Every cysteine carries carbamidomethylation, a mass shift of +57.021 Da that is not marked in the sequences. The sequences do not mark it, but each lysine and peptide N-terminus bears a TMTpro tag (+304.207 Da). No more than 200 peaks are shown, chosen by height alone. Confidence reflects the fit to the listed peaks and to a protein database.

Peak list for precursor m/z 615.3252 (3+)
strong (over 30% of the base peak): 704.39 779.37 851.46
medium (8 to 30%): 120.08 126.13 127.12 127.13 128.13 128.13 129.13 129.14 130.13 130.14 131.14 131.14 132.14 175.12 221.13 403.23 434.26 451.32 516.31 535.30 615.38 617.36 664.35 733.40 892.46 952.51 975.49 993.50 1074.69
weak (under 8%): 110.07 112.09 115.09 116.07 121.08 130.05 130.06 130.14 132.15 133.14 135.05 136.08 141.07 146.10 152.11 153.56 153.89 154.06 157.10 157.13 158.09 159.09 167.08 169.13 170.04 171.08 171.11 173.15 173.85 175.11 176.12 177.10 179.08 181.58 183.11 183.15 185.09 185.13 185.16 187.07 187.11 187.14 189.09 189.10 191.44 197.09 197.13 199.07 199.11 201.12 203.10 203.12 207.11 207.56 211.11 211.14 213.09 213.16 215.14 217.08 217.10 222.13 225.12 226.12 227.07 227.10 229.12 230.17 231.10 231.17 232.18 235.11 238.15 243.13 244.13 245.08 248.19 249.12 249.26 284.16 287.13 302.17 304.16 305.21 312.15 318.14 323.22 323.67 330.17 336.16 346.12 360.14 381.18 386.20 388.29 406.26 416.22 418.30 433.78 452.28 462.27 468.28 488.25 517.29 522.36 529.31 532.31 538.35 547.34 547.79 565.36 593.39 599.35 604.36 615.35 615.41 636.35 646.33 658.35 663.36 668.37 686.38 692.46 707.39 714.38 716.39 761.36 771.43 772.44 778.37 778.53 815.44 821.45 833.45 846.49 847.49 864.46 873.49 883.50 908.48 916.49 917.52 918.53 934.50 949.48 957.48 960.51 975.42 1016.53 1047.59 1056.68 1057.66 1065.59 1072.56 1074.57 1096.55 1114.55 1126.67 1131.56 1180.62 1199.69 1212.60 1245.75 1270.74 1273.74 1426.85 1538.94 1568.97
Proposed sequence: ETEDITFSTLVER [0.99]
Mods: only the fixed ones
Chemical formula: C74[13C]7H131N17[15N]2O29
Calculated monoisotopic mass: 1842.9536 Da
Precursor mass error: +0.1 ppm
Bonds covered: 12 of 12
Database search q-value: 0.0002
Protein match: Glutamine--fructose-6-phosphate aminotransferase [isomerizing] 2 (Gfpt2, Q9Z2Z9)
Residues: 161-173
Protein's organism: Mus musculus
Peak annotations:
- 112.09: R-NH3 immonium
- 120.08: F immonium
- 121.08: F immonium isotope
- 126.13: reporter
- 127.12: reporter
- 127.13: reporter
- 128.13: reporter
- 128.13: reporter
- 129.13: reporter
- 129.14: reporter
- 130.13: reporter
- 130.14: reporter
- 130.14: reporter
- 131.14: reporter
- 131.14: reporter
- 132.14: reporter
- 132.15: reporter
- 133.14: reporter
- 158.09: y1-NH3+
- 171.08: internal-ST-H2O
- 175.12: y1+
- 176.12: y1+ isotope
- 185.16: internal-LV-CO
- 187.14: internal-IT-CO
- 189.09: internal-ST
- 197.13: internal-IT-H2O
- 201.12: internal-DI-CO
- 203.10: internal-TE-CO
- 207.11: internal-FS-CO
- 213.09: internal-TE-H2O
- 213.16: internal-LV
- 215.14: internal-IT
- 217.08: internal-ED-CO
- 217.10: internal-FS-H2O
- 221.13: internal-TF-CO
- 222.13: internal-TF-CO isotope
- 227.07: internal-ED-H2O
- 229.12: internal-DI
- 231.10: internal-TE
- 235.11: internal-FS
- 245.08: internal-ED
- 249.12: internal-TF
- 284.16: internal-STL-H2O
- 287.13: y2-NH3+
- 302.17: internal-STL
- 304.16: y2+
- 305.21: whole tag
- 312.15: internal-DIT-H2O
- 318.14: internal-TFS-H2O
- 330.17: internal-DIT
- 336.16: internal-TFS
- 346.12: internal-TED
- 386.20: y3-NH3+
- 403.23: y3+
- 406.26: a1+
- 434.26: b1+
- 516.31: y4+
- 517.29: b2-H2O+
- 535.30: b2+
- 599.35: y5-H2O+
- 617.36: y5+
- 636.35: a3+
- 646.33: b3-H2O+
- 664.35: b3+
- 686.38: y6-H2O+
- 704.39: y6+
- 761.36: b4-H2O+
- 779.37: b4+
- 833.45: y7-H2O+
- 851.46: y7+
- 864.46: a5+
- 892.46: b5+
- 934.50: y8-H2O+
- 952.51: y8+
- 975.49: b6-H2O+
- 993.50: b6+
- 1047.59: y9-H2O+
- 1065.59: y9+
- 1180.62: y10+

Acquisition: The sample was prepared from Mus musculus. Experimental condition: material: chondrocytes; extract: total protein (unenriched); fraction: 03. Peptides were generated by digestion with trypsin. The experiment used Orbitrap Fusion Lumos as its mass spectrometer.